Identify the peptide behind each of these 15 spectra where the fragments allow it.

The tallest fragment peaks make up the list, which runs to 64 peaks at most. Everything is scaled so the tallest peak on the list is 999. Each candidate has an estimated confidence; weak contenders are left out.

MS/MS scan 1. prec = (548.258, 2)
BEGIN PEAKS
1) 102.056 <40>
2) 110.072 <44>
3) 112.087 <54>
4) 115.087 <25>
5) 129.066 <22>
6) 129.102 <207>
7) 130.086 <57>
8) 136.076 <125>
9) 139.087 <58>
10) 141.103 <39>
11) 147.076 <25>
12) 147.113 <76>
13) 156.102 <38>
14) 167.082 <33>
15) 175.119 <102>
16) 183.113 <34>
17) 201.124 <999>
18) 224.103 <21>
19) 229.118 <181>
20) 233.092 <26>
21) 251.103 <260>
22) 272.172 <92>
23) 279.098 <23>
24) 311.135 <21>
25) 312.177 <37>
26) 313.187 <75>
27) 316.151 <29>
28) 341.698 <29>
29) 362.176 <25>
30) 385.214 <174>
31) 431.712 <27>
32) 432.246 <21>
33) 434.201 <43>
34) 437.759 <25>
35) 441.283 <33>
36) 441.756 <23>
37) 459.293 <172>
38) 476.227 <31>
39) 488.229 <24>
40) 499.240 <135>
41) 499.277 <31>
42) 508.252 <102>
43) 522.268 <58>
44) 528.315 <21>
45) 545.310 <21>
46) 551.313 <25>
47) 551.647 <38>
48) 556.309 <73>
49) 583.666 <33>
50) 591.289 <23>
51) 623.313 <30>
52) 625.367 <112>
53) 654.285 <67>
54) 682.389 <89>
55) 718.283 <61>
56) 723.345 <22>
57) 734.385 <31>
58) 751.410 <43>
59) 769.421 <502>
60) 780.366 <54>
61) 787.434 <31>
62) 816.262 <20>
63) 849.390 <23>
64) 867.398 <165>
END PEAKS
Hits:
1. DISGPS(ph)PSKK, almost certain, 99%
Mods: phosphorylation on S6; Elemental formula: C43H75N12O19P; Calculated mass: 1094.5009 Da; Taxon: Homo sapiens; Observed mass: 1094.501 Da
Fragment annotation: y1 147.113 | y4 459.293 | y6 723.345 | y6++ 362.176 | y7 780.366 | y8 867.398 | y8++ 434.201 | b2 229.118 | b3 316.151 | y1-H2O 129.102 | y1-NH3 130.086 | y4-H2O 441.283 | y5-H3PO4 528.315 | y6-H3PO4 625.367 | y6-H3PO4++ 313.187 | y7-H3PO4 682.389 | y7-H3PO4++ 341.698 | y8-H3PO4 769.421 | y8-H2O 849.390 | y8-H3PO4++ 385.214 | y9-H3PO4++ 441.756 | a2 201.124

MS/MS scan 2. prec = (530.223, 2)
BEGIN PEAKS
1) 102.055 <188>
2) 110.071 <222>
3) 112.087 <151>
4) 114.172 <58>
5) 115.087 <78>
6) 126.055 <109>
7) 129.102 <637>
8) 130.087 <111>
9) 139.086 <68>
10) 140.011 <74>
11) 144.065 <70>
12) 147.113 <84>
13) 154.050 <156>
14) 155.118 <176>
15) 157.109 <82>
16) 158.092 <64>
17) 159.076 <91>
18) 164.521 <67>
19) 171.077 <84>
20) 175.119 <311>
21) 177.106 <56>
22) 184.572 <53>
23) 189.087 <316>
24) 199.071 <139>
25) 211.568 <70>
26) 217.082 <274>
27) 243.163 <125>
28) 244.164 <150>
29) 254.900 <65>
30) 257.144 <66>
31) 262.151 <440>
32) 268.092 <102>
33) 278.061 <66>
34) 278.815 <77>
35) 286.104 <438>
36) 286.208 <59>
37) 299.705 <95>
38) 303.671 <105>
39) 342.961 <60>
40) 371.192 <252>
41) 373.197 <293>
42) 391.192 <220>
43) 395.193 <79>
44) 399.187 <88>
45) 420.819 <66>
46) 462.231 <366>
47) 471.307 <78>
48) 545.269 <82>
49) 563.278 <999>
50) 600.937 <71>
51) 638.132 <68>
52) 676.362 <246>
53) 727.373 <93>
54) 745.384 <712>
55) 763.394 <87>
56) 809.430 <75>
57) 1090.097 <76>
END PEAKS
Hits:
1. SES(ph)LTAESR, almost certain, 98%
Mods: phosphorylation on S3; Elemental formula: C38H67N12O21P; Calculated mass: 1058.4281 Da; Taxon: Homo sapiens; Observed mass: 1058.431 Da
Fragment annotation: y1 175.119 | y2 262.151 | y3 391.192 | y4 462.231 | y5 563.278 | y6 676.362 | b2 217.082 | y1-H2O 157.109 | y1-NH3 158.092 | y5-H2O 545.269 | y7-H3PO4 745.384 | b2-H2O 199.071 | b3-H3PO4 286.104 | b4-H3PO4 399.187 | a2 189.087 | Imm-E 102.055 | Imm-R-NH3 112.087

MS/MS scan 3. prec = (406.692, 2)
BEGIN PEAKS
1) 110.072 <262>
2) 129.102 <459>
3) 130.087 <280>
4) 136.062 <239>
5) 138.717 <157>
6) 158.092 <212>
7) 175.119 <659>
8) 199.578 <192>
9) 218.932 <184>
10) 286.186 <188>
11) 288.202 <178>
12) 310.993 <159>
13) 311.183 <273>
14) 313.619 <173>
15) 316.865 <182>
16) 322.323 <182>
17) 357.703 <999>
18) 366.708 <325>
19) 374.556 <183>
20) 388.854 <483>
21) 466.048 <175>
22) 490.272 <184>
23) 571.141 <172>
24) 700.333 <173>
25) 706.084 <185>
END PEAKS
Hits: unknown
Observed mass: 811.369 Da

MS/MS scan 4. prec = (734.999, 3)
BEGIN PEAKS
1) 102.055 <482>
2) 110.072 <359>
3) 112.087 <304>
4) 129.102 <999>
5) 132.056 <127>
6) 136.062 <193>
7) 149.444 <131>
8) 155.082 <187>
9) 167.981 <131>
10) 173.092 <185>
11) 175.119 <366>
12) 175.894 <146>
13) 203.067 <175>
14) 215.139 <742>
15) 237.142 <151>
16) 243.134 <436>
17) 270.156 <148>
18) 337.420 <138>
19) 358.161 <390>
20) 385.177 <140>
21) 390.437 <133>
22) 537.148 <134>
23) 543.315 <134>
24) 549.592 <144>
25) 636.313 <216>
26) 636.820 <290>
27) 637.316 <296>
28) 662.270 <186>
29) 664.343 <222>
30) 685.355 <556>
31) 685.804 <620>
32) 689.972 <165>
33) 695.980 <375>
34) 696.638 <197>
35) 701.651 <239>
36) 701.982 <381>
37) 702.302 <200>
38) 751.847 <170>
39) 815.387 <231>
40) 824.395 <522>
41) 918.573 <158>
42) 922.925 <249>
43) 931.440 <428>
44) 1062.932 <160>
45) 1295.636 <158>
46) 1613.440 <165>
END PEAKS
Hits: unknown
Observed mass: 2201.975 Da

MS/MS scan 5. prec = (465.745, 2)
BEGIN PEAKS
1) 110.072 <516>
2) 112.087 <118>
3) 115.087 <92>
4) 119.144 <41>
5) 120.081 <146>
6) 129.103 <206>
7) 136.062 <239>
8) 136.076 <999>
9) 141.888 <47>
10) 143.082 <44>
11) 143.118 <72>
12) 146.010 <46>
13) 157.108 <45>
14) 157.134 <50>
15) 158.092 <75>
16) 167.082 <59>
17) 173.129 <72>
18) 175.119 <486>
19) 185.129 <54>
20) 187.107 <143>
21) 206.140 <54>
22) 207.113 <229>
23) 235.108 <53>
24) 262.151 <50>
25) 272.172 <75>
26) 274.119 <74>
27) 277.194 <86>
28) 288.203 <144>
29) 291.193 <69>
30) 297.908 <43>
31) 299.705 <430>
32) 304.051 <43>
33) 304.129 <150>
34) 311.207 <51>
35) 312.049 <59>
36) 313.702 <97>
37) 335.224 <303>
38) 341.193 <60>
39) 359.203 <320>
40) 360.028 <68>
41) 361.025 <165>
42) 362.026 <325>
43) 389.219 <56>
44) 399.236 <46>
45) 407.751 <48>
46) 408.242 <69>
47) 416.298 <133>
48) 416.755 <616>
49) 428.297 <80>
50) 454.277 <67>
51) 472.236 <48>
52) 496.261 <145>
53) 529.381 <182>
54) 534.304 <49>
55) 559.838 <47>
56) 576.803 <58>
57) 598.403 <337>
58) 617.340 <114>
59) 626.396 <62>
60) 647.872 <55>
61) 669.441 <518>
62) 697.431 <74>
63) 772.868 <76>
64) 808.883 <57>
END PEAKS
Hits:
1. YAS(ph)LKLR, almost certain, 99%
Mods: phosphorylation on S3; Elemental formula: C39H68N11O13P; Calculated mass: 929.4736 Da; Taxon: Homo sapiens; Observed mass: 929.475 Da
Fragment annotation: y1 175.119 | y2 288.203 | y3 416.298 | y4 529.381 | b2 235.108 | y1-H2O 157.108 | y1-NH3 158.092 | y5-H3PO4 598.403 | y5-H3PO4++ 299.705 | y6-H3PO4 669.441 | y6-H3PO4++ 335.224 | b3-H3PO4 304.129 | a2 207.113 | prec-H3PO4++ 416.755 | Imm-R-NH3 112.087 | Imm-Y 136.076

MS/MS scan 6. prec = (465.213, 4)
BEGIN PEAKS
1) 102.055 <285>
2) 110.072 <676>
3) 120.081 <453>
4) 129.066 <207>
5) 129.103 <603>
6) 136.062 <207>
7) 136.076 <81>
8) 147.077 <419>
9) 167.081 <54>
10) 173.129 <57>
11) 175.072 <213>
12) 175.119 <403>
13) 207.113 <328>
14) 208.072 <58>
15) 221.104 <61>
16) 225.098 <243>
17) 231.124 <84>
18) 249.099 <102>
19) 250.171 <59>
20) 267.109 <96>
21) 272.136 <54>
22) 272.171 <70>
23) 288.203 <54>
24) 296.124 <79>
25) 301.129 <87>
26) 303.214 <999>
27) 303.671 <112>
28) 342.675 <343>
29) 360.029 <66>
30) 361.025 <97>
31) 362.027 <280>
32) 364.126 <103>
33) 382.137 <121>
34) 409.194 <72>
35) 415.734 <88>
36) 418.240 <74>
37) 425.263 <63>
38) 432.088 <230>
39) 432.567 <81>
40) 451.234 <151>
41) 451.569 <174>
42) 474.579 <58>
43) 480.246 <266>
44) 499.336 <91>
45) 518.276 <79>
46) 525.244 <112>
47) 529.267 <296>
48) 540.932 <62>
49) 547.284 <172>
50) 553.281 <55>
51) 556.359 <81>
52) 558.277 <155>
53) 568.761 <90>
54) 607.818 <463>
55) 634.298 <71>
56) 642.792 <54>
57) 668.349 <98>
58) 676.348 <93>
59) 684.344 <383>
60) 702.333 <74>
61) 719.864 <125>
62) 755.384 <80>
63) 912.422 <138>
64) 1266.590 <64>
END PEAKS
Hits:
1. SSFSHYS(ph)GLKHEDKR, almost certain, 98%
Mods: phosphorylation on S7; Elemental formula: C77H117N24O28P; Calculated mass: 1856.8207 Da; Taxon: Homo sapiens; Observed mass: 1856.823 Da
Fragment annotation: y1 175.119 | y2 303.214 | y3 418.240 | y4 547.284 | y5 684.344 | y5++ 342.675 | b2 175.072 | y4-H2O 529.267 | y10-H3PO4++ 607.818 | y11-H3PO4++ 676.348 | y12-H3PO4++ 719.864 | a2 147.077 | int. SH 225.098 | int. HE-H2O 249.099 | int. HE 267.109 | int. HY 301.129 | int. HED-H2O 364.126 | int. HED 382.137 | Imm-E 102.055 | Imm-H 110.072 | Imm-F 120.081 | Imm-Y 136.076

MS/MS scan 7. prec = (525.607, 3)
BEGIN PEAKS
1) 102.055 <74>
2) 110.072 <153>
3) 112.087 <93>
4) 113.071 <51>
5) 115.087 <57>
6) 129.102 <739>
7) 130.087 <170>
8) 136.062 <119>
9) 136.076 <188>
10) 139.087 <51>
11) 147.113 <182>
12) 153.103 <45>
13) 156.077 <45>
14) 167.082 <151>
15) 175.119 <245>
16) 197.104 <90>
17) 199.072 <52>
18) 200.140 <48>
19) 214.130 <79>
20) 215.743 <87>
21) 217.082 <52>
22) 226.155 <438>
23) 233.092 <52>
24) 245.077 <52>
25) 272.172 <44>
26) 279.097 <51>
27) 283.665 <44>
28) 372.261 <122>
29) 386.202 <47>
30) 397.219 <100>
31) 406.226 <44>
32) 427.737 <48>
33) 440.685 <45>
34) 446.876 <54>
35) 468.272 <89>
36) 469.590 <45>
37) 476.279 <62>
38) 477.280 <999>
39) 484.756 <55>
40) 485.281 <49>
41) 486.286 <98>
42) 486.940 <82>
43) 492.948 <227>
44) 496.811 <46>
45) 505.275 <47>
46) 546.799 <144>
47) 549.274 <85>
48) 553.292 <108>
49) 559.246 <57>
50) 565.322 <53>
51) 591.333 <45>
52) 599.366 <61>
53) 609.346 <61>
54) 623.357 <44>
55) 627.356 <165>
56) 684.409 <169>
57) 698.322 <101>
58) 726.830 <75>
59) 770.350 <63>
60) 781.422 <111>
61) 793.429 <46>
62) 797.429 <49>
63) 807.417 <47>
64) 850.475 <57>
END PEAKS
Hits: none found
Observed mass: 1573.799 Da

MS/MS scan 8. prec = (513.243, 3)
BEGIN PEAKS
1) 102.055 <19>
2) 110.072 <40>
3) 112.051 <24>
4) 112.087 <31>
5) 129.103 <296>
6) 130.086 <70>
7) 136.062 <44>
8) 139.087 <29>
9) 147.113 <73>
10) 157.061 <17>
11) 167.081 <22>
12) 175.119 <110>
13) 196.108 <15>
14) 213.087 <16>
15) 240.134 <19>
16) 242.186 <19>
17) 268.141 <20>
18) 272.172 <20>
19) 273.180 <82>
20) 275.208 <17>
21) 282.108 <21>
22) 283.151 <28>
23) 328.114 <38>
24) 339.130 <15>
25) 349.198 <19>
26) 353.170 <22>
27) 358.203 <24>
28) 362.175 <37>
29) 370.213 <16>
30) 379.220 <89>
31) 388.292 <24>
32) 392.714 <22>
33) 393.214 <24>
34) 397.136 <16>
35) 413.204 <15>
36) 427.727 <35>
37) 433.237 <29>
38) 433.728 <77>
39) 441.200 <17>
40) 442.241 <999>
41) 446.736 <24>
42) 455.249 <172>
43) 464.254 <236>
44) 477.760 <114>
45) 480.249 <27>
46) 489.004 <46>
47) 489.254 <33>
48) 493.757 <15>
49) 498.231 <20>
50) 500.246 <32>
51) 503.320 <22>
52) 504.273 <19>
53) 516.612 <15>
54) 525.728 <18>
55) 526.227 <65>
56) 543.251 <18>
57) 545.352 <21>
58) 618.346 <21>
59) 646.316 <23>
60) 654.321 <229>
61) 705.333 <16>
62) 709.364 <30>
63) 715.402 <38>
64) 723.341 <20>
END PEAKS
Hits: not identified
Observed mass: 1536.707 Da

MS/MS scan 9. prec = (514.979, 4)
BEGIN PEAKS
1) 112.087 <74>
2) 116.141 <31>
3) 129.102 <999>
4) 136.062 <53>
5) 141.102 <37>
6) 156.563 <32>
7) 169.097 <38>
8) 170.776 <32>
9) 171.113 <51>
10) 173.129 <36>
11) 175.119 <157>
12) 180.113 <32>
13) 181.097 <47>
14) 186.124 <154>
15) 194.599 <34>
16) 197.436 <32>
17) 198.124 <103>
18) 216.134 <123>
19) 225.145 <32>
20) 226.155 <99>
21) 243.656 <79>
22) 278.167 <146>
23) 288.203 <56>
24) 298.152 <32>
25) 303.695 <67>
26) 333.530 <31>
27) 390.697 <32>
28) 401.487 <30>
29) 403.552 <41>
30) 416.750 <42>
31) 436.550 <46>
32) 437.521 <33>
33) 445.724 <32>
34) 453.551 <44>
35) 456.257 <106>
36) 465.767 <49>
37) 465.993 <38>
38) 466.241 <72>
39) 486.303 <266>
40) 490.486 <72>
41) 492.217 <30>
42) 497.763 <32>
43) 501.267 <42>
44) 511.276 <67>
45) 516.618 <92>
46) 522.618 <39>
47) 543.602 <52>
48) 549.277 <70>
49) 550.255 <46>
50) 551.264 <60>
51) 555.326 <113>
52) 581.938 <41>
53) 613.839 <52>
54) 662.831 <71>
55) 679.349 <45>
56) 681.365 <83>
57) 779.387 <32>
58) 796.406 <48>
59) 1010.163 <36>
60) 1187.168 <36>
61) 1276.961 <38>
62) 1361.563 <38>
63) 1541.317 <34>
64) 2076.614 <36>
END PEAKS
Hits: none found
Observed mass: 2055.887 Da

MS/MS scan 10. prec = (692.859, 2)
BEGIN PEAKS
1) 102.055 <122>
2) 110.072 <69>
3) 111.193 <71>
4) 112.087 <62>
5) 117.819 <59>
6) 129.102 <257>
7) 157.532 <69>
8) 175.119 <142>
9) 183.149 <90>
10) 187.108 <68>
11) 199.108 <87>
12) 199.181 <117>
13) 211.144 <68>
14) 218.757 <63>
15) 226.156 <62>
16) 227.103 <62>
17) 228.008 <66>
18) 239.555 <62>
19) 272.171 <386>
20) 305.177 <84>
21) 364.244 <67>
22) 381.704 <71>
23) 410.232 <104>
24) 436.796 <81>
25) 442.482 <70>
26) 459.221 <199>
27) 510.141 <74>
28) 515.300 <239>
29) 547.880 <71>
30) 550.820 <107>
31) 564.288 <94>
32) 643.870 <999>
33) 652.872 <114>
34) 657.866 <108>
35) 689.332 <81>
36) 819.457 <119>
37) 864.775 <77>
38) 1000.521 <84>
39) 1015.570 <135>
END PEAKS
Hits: none found
Observed mass: 1383.703 Da

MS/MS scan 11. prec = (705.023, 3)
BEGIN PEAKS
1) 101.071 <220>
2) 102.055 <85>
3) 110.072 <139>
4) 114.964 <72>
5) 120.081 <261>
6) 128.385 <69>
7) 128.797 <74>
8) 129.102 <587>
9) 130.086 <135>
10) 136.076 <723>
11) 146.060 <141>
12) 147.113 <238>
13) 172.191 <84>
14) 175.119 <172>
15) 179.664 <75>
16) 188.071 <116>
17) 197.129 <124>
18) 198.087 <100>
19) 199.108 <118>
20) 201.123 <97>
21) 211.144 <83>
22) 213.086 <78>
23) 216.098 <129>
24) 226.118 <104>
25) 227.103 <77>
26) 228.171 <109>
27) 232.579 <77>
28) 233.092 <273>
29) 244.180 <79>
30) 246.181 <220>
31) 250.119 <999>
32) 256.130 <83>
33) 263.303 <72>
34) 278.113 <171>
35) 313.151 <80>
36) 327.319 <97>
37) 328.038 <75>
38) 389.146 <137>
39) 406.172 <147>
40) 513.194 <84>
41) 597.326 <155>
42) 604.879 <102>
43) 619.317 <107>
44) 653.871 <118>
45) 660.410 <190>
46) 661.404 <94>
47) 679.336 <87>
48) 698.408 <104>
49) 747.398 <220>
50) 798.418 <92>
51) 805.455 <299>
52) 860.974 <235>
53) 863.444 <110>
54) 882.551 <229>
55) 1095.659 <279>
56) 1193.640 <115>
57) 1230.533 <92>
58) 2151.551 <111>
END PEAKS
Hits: no peptide assigned
Observed mass: 2112.047 Da

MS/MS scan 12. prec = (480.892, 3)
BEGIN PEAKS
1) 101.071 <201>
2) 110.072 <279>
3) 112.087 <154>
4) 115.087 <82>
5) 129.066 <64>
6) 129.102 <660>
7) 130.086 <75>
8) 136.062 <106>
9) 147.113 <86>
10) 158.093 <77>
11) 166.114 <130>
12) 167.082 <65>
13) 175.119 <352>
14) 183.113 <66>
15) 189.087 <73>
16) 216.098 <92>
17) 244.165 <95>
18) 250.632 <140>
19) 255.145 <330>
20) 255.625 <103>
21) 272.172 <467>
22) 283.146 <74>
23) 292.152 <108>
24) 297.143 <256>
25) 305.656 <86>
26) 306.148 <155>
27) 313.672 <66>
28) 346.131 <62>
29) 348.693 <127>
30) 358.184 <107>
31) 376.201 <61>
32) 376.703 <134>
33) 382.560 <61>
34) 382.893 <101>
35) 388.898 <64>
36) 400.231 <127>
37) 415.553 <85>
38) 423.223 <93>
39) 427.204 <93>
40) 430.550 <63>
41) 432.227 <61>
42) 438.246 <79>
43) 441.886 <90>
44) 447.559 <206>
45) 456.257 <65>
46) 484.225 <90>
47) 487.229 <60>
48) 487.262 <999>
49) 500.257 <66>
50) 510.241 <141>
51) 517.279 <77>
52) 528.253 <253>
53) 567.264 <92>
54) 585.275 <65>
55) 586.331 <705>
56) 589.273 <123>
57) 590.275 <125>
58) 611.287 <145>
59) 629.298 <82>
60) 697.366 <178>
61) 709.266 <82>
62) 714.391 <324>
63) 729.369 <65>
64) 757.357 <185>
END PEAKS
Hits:
1. RSNS(ph)TTQVSQPR, more likely than not, 80%
2. RSNST(ph)TQVSQPR, less likely, 10%
3. RS(ph)NSTTQVSQPR, less likely, 5%
Taxon: Homo sapiens; Observed mass: 1439.654 Da
Fragment annotation (best match): y1 175.119 | y2 272.172 | y3 400.231 | y4 487.262 | y5 586.331 | y6 714.391 | b3 358.184 | y1-NH3 158.093 | y2-NH3 255.145 | y6-NH3 697.366 | y6-H2O++ 348.693 | b4-H3PO4 427.204 | b5-H3PO4 528.253 | b6-H3PO4 629.298 | b6-H2O 709.266 | b7-H3PO4 757.357 | int. SQ 216.098 | Imm-Q 101.071 | Imm-R-NH3 112.087

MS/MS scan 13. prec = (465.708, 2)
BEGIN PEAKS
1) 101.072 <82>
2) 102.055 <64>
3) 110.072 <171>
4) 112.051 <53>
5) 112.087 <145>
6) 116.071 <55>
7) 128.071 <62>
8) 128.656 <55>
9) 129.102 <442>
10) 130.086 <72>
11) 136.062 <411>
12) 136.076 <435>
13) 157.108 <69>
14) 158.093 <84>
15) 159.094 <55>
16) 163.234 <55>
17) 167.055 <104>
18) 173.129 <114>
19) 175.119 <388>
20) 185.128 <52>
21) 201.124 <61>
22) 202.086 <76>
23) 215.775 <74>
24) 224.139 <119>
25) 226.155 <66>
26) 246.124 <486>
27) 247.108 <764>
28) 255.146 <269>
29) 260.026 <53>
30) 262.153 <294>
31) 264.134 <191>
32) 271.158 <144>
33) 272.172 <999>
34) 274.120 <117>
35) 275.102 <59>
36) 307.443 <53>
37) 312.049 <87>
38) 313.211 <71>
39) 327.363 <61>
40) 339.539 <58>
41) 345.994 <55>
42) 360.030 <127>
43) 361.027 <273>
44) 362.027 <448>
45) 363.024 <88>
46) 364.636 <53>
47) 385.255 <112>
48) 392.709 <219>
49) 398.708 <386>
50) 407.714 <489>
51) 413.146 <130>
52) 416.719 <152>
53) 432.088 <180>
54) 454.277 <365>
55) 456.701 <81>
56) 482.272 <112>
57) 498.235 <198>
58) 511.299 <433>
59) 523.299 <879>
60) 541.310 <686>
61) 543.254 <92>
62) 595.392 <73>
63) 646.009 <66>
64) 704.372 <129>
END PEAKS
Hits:
1. QYSS(ph)LPR, highly likely, 95%
Mods: phosphorylation on S4; Elemental formula: C37H60N11O15P; Calculated mass: 929.4008 Da; Taxon: Homo sapiens; Observed mass: 929.401 Da
Fragment annotation: y1 175.119 | y2 272.172 | y3 385.255 | y1-H2O 157.108 | y1-NH3 158.093 | y2-NH3 255.146 | y4-H3PO4 454.277 | y5-H3PO4 541.310 | y5-H3PO4++ 271.158 | y6-H3PO4 704.372 | b2-H2O 274.120 | b2-NH3 275.102 | a1 101.072 | a2 264.134 | prec-H3PO4++ 416.719 | prec-H2O++ 456.701 | Imm-R-NH3 112.087 | Imm-Y 136.076

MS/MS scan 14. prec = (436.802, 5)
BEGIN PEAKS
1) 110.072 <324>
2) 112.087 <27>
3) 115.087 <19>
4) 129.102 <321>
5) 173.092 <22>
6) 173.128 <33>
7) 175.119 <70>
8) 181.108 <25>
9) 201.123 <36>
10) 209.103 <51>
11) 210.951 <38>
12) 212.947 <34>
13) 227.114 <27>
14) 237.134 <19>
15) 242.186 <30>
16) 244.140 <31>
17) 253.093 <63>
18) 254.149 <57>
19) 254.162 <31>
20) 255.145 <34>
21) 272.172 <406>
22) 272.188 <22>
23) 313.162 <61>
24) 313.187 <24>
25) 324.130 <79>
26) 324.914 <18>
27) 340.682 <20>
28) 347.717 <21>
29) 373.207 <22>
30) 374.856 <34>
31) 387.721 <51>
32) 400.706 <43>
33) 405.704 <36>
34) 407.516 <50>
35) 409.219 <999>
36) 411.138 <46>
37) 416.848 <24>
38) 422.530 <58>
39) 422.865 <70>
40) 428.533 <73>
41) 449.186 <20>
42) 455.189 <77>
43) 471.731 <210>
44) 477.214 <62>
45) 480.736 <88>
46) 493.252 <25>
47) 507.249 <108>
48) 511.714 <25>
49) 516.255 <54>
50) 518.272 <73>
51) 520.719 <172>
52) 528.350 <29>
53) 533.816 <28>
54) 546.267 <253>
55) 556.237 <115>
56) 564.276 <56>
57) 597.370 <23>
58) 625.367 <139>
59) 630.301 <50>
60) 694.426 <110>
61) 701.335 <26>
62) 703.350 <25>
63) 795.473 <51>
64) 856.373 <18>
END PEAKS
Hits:
1. SRS(ph)PNRFDAHDPRYEPR, almost certain, 98%
Mods: phosphorylation on S3; Elemental formula: C89H135N32O31P; Calculated mass: 2178.9709 Da; Taxon: Homo sapiens; Observed mass: 2178.974 Da
Fragment annotation: y1 175.119 | y2 272.172 | y4 564.276 | y6++ 409.219 | b2 244.140 | b3 411.138 | b8++ 520.719 | b9++ 556.237 | b10+++ 416.848 | b11+++ 455.189 | y2-H2O 254.162 | y2-NH3 255.145 | y4-H2O 546.267 | y5-NH3 703.350 | y6-NH3++ 400.706 | b2-NH3 227.114 | b3-H3PO4 313.162 | b6-H3PO4++ 340.682 | b8-H3PO4++ 471.731 | b8-H2O++ 511.714 | b9-H3PO4++ 507.249 | int. AH-CO 181.108 | int. AH 209.103 | int. HD 253.093 | int. DAH 324.130 | int. PNRFD 630.301 | int. PNRFDA 701.335 | Imm-H 110.072 | Imm-R-NH3 112.087

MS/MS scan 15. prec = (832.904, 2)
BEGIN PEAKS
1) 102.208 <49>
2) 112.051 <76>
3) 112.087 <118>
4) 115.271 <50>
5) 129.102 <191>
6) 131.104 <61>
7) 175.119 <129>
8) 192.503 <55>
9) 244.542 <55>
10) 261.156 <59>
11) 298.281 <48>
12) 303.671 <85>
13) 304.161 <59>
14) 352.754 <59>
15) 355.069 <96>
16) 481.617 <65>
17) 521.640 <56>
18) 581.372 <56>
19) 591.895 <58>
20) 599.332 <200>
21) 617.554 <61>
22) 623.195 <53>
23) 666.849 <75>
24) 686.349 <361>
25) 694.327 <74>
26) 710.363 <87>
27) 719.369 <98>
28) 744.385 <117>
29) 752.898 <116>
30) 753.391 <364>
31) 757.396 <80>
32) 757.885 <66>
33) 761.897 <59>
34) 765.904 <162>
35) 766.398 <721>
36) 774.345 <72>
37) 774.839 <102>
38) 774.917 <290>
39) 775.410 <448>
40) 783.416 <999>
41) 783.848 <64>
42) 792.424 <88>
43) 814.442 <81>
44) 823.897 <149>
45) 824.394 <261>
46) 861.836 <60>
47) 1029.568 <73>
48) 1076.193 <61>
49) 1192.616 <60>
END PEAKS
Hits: unidentified
Observed mass: 1663.793 Da

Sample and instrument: Derived from Homo sapiens. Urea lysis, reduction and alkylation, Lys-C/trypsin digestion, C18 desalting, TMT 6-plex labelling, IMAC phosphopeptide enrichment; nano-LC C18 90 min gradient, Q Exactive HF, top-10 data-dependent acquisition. The instrument used was Q Exactive HF.